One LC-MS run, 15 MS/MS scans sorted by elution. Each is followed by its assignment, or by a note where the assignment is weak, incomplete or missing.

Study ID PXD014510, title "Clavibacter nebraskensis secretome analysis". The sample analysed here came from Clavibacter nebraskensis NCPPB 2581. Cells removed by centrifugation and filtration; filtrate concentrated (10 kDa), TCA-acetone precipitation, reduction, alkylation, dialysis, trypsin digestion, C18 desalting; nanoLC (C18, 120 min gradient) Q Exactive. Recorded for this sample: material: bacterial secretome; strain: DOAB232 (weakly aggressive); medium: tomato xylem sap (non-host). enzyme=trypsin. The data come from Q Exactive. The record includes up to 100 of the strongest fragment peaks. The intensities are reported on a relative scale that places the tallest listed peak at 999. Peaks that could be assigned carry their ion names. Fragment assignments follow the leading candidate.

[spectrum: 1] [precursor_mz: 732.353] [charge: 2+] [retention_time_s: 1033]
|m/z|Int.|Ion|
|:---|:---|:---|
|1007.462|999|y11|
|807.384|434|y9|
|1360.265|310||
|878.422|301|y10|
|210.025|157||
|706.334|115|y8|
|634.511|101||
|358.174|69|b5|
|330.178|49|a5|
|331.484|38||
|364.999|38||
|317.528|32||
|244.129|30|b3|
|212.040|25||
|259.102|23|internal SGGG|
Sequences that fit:
- VSGGGVEATGTTGADGK (very likely, 90%)

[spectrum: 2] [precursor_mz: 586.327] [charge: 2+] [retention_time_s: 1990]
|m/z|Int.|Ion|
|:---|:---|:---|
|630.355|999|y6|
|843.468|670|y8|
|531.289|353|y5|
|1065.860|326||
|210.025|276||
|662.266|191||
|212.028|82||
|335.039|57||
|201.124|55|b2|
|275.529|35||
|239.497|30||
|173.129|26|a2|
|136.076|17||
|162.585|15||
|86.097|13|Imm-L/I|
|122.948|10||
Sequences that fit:
- VTQNVVGDLAR (very likely, 90%)

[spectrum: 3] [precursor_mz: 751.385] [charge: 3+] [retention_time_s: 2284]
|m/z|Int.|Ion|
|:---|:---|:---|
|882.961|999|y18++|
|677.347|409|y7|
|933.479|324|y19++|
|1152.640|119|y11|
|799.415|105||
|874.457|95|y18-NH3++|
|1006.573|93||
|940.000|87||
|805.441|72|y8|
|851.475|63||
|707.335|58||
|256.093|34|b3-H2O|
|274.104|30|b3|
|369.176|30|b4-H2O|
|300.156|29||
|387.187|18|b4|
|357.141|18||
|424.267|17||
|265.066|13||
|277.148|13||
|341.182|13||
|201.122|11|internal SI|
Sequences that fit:
- DASITPASAANTFTVKPSTSASK (very likely, 90%)

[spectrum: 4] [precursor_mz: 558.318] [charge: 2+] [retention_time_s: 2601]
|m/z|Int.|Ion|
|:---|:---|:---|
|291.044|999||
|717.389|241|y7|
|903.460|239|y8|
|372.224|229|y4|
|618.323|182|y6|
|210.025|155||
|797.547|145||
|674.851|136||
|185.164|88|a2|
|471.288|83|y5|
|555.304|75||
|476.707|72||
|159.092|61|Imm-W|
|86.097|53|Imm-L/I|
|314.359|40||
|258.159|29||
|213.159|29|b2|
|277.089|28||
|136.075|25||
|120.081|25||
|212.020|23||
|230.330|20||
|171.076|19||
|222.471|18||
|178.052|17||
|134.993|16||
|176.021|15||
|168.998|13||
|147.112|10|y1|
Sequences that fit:
- LVWVM[Oxidation]VPAGK (near certain, 99%)

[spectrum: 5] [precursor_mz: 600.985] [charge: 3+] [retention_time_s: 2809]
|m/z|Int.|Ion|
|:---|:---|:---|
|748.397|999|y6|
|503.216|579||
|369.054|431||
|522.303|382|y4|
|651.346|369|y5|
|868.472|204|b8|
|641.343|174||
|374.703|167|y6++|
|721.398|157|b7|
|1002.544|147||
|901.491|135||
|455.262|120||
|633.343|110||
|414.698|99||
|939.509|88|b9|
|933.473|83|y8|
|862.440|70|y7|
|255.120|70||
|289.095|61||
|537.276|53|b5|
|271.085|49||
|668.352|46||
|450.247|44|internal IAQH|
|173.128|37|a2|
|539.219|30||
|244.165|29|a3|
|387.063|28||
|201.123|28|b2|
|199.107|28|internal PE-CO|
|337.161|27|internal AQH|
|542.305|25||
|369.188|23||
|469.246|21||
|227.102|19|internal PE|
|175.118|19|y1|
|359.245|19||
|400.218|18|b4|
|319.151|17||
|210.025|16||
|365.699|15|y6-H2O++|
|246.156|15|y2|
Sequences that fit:
- SIAQHIAFANPEYLAR (near certain, 99%)

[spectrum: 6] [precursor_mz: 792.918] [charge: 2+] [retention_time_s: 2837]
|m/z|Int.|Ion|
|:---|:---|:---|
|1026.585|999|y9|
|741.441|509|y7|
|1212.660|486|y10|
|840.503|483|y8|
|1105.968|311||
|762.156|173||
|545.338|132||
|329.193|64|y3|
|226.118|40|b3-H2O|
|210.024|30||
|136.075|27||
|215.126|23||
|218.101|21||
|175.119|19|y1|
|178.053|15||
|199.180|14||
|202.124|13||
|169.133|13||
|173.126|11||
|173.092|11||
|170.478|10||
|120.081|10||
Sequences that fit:
- GSVEWWVANVKPGR (very likely, 90%)

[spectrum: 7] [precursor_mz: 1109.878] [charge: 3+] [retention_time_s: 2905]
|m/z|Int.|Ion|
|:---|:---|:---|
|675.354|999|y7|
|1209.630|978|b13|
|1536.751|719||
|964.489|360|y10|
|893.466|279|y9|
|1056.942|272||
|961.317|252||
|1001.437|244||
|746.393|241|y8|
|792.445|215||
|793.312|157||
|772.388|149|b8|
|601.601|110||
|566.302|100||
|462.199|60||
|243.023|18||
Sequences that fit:
- TAVDAGTRPATPAPASAPDIAEESSAFAPGAFGAR (toss-up, 60%)

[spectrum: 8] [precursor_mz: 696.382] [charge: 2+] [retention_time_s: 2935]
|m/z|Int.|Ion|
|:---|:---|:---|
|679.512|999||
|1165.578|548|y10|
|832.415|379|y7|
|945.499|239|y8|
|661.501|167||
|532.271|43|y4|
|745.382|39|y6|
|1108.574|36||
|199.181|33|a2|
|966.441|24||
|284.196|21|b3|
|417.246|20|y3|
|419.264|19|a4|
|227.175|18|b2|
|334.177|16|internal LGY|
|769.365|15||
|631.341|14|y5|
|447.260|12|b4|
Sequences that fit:
- LLGYLSNVDIER (near certain, 99%)

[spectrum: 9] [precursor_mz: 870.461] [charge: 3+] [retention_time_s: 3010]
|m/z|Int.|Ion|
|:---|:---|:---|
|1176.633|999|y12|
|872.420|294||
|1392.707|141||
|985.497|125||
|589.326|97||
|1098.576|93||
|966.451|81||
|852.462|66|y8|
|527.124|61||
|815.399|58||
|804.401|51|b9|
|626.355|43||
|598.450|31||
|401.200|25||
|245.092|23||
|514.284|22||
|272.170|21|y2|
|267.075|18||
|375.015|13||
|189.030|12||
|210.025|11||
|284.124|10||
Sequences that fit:
- LAAGDFAGTTISLTNPGGIGTVHSVPR (toss-up, 60%)

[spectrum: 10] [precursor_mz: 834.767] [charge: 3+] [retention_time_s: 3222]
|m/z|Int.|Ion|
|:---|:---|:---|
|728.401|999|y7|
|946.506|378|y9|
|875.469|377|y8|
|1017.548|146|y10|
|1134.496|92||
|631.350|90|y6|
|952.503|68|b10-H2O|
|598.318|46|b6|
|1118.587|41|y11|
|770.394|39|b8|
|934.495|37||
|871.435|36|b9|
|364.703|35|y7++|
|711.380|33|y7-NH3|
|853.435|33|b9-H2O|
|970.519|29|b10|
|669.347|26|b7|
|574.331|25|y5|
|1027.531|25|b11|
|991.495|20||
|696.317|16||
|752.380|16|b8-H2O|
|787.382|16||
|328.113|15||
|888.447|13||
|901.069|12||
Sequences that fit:
- ALGQEVATTVGLDETAAFPGSIQAR (near certain, 99%)

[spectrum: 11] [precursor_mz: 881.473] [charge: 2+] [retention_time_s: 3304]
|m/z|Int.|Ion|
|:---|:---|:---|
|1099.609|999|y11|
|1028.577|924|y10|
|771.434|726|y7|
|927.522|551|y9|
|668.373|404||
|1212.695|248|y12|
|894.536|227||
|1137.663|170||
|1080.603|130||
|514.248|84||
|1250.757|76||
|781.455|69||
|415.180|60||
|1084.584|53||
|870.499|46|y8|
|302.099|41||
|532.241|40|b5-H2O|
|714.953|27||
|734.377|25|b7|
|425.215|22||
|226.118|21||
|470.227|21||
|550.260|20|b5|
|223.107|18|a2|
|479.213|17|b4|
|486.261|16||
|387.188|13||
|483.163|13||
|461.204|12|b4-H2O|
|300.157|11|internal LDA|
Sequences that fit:
- SYLDALATGVPASELVR (very likely, 90%)

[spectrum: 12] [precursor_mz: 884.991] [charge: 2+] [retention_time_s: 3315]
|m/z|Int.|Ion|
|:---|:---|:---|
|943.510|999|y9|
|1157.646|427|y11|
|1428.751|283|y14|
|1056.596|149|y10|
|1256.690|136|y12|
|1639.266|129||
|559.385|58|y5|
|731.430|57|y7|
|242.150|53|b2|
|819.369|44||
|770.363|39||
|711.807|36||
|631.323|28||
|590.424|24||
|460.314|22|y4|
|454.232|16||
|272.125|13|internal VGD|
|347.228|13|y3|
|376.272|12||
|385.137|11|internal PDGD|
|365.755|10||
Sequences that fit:
- LQVGDVTLPDGDVLTVK (near certain, 99%)

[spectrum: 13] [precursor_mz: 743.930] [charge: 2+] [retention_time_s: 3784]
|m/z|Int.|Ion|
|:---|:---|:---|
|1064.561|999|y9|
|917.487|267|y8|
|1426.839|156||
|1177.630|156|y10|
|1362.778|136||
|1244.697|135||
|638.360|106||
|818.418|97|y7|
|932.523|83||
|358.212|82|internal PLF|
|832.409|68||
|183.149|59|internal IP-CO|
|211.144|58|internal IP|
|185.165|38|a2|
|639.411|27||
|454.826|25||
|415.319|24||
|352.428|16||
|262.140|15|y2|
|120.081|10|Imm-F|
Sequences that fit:
- VIPLFVTNLIDDK (very likely, 90%)

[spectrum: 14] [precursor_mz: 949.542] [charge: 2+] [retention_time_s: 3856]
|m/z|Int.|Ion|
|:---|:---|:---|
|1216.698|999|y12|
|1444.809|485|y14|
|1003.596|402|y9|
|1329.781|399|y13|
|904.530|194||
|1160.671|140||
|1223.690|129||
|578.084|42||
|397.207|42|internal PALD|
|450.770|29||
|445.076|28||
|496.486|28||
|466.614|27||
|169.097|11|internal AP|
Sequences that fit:
- TAPALDLGGVVVATTLPFR (very likely, 90%)

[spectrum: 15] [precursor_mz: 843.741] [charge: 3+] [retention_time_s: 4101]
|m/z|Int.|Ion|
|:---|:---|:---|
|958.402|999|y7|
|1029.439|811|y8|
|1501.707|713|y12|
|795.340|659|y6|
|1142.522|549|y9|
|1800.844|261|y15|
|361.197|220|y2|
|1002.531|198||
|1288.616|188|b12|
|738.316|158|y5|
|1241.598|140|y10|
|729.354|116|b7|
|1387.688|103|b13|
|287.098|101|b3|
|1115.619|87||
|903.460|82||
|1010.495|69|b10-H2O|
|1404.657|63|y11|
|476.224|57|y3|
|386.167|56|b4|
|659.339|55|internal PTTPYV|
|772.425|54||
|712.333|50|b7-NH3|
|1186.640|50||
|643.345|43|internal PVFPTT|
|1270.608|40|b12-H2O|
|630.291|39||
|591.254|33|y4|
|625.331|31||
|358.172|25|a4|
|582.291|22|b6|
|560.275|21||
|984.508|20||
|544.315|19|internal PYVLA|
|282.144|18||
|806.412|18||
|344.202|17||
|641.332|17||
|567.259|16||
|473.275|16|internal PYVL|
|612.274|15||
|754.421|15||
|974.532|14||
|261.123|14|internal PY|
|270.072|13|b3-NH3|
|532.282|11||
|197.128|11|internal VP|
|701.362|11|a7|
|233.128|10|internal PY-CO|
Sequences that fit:
- NGDVPVFPTTPYVLAYGFDDWR (near certain, 99%)